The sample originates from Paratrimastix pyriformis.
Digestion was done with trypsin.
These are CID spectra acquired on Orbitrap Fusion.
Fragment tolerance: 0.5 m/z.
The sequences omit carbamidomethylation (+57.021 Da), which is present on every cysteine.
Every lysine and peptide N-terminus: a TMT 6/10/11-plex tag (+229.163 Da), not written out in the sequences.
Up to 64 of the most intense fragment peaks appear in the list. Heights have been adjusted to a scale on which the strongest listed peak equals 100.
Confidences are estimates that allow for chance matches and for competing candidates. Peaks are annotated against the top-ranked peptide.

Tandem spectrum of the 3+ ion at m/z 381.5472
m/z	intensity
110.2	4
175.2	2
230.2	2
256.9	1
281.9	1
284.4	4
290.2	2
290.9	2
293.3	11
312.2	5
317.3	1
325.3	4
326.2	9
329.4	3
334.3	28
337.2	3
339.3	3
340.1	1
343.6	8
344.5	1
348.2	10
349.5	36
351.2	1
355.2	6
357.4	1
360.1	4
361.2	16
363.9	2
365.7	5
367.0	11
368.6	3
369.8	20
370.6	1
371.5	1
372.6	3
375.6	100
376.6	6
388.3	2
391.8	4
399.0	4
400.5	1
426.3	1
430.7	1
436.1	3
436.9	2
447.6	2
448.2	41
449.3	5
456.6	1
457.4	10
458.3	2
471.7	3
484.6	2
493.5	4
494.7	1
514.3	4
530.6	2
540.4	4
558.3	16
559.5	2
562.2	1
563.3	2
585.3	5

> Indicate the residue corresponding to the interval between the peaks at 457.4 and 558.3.
The residue mass of threonine (T) is 101.0, which matches the gap of 100.9.

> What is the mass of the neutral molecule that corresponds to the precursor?
Mass (neutral) 1141.620 Da, computed as (m/z − 1.00728) × 3.

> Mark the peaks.
m/z 175.2: y1 +R
m/z 361.2: y2 +W
m/z 448.2: y3 +S
m/z 585.3: y4 +H
m/z 293.3: y4++
m/z 457.4: b2 +LN
m/z 558.3: b3 +T
m/z 348.2: b4++ +H
m/z 540.4: b3-H2O
m/z 375.6: p-H2O+++
m/z 110.2: immonium H
m/z 449.3: y3 M+1
m/z 458.3: b2 M+1
m/z 559.5: b3 M+1

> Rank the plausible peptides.
LNTHSWR (prob. 0.99)